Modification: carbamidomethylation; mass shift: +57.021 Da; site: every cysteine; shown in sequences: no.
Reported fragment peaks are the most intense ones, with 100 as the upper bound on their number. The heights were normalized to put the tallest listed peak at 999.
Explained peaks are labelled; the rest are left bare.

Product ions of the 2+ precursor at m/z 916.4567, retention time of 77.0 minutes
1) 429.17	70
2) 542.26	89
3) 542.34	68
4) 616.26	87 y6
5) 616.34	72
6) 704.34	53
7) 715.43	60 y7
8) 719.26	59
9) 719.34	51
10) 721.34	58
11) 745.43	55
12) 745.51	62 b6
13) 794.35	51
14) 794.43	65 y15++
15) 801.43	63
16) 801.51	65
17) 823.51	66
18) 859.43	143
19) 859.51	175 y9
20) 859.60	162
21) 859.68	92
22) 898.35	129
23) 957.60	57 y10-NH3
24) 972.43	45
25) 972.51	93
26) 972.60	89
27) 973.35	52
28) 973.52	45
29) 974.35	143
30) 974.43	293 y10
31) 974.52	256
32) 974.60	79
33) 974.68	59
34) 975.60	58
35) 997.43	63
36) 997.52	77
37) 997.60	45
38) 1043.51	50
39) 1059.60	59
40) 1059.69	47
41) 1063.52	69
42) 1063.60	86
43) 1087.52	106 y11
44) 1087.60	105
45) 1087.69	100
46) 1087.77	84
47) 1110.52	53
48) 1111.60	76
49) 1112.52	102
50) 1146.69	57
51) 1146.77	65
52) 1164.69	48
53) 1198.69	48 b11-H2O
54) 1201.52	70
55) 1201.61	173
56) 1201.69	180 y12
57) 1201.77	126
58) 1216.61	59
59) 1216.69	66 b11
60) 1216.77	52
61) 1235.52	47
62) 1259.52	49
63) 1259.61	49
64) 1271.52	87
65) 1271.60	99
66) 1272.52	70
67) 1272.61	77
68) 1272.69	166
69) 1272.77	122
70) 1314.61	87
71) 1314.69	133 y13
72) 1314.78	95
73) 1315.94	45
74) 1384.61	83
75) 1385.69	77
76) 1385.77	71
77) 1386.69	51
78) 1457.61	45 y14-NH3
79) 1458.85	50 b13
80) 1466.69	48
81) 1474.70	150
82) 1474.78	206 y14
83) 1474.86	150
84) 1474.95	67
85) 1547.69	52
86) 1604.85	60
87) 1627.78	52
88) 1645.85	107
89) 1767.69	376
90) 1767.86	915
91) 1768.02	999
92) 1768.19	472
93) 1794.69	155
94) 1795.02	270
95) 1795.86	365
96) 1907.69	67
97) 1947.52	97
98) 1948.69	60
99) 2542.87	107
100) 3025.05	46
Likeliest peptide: M[+15.9949]PICLNIDGSVNQLGGK
Posterior probability: 0.90
Modified residues: oxidation on M1
Theoretical neutral mass: 1830.8968 Da
Mass error: +1.1 ppm
Matched intensity: 14%
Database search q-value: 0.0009
Protein: Valine--tRNA ligase (valS, Q6MTU2)
Observed mass: 1830.899 Da

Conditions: The study covers Mycoplasmoides genitalium G37 and Mycoplasma mycoides subsp. capri str. GM12. Sample conditions: strain: JCVI-Syn3A; material: membrane-enriched cell fraction; genotype: synthetic minimal genome; medium: SP4 medium with 3 mg/mL maltose; time: stationary phase; extract: trypsin/Lys-C digest, C18 cleanup. Enzyme used for proteolysis: trypsin. Analysis was carried out on LTQ Orbitrap Velos Pro. Expect fragment mass errors of up to 0.5 m/z.